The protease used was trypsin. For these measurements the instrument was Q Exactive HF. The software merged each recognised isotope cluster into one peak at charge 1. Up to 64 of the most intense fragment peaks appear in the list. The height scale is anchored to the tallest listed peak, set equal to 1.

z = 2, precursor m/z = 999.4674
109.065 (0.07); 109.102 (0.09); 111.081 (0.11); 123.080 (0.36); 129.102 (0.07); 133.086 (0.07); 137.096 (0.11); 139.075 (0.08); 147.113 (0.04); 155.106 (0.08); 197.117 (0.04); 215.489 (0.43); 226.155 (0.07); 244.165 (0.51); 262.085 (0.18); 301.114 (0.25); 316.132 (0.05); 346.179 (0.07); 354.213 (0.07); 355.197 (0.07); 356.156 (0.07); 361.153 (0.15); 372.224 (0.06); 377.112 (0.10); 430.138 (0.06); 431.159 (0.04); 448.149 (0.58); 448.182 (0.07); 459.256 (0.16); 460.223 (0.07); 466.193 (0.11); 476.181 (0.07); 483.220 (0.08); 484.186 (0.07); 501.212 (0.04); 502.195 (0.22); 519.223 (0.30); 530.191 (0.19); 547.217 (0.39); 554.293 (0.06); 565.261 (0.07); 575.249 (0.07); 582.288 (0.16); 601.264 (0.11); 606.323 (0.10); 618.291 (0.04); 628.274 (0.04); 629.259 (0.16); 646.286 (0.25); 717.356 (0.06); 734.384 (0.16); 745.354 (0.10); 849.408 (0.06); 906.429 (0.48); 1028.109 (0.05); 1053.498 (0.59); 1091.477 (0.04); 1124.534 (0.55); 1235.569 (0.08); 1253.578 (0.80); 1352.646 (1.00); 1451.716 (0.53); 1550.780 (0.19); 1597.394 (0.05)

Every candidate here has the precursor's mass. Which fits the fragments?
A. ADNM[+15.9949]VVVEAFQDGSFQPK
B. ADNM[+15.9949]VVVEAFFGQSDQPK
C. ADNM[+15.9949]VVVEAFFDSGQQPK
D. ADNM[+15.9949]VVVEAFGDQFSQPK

Best fit: D

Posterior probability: 0.99
Matched peaks: 129.102 [y1-H2O+]; 147.113 [y1+]; 226.155 [y2-H2O+]; 244.165 [y2+]; 262.085 [int. NM[+15.9949]]; 301.114 [b3+]; 346.179 [int. M[+15.9949]VV]; 354.213 [y3-H2O+]; 355.197 [y3-NH3+]; 361.153 [int. NM[+15.9949]V]; 372.224 [y3+]; 377.112 [int. DNM[+15.9949]]; 430.138 [b4-H2O+]; 448.149 [b4+]; 448.182 [int. FGDQ]; 459.256 [y4+]; 460.223 [int. NM[+15.9949]VV]; 476.181 [int. DNM[+15.9949]V]; 483.220 [b5-CH4SO+]; 519.223 [a5+]; 530.191 [b5-NH3+]; 547.217 [b5+]; 582.288 [b6-CH4SO+]; 606.323 [y5+]; 618.291 [y11-H2O++]; 628.274 [b6-H2O+]; 629.259 [b6-NH3+]; 646.286 [b6+]; 717.356 [y6-NH3+]; 734.384 [y6+]; 745.354 [b7+]; 849.408 [y7+]; 906.429 [y8+]; 1053.498 [y9+]; 1124.534 [y10+]; 1235.569 [y11-H2O+]; 1253.578 [y11+]; 1352.646 [y12+]; 1451.716 [y13+]; 1550.780 [y14+]